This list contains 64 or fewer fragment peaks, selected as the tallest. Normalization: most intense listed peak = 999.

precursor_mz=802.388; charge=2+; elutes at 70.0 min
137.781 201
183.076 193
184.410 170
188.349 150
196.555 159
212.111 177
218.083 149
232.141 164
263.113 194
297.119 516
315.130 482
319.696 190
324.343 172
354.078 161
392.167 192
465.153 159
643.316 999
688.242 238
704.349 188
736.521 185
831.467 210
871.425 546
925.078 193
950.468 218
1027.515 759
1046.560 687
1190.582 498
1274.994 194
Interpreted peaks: y2 232.141, y6 643.316, y8 871.425, y10 1027.515, y11 1190.582, b3 315.130, b2-H2O 183.076, b3-H2O 297.119
Sequence: EANVYGVEVPGQEGR (0.90)
PTMs: none; Matched intensity: 50%; Bonds covered: 6 of 14; Protein: long-chain-fatty-acid--CoA ligase (LOC115587047, A0A671VXI1); Position in protein: 503-517; Taxon: Sparus aurata; Precursor neutral mass: 1602.761 Da

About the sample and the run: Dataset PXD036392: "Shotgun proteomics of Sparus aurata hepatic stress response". Sample species: Sparus aurata. The protein sample was treated with trypsin for digestion. Instrument | Q Exactive.